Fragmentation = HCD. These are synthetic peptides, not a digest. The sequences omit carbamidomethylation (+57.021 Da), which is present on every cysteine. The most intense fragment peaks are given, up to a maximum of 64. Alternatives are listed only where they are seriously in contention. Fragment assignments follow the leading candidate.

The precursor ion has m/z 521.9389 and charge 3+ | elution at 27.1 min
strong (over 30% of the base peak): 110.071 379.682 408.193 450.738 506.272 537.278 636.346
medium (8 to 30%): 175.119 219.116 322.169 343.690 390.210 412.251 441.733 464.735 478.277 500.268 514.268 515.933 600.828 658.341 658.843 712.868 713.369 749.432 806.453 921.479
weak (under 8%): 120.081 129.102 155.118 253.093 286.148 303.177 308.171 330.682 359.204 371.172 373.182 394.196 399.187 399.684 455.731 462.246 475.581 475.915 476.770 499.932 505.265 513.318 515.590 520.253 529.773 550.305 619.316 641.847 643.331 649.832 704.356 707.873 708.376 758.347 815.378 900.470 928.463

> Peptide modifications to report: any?
None.

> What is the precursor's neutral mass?
It is 1562.795 Da, since (m/z − 1.00728) × 3 gives that value.

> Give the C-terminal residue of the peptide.
Arginine, i.e. R.

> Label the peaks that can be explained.
408.193 = b7++, 636.346 = y5, 379.682 = b6++, 537.278 = y4, 506.272 = b4, 110.071 = Imm-H, 806.453 = y7, 464.735 = b8++, 322.169 = b5++, 921.479 = y8, 390.210 = y3, 478.277 = a4, 175.119 = y1, 515.933 = p-H2O+++, 514.268 = b9++, 749.432 = y6, 815.378 = b7, 120.081 = Imm-F, 643.331 = b5, 529.773 = y9++, 928.463 = b8, 373.182 = y3-NH3, 520.253 = y4-NH3, 359.204 = b3, 455.731 = b8-H2O++, 253.093 = internal HD, 286.148 = y2-NH3, 399.684 = b7-NH3++, 303.177 = y2, 900.470 = a8, 399.187 = b7-H2O++, 619.316 = y5-NH3, 505.265 = b9-H2O++, 371.172 = b6-NH3++, 704.356 = y12++

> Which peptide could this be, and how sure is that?
RTTFHDGIVFSQR (firm)

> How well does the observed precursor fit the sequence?
Since the calculated m/z is 521.9391, the error works out to -0.3 ppm.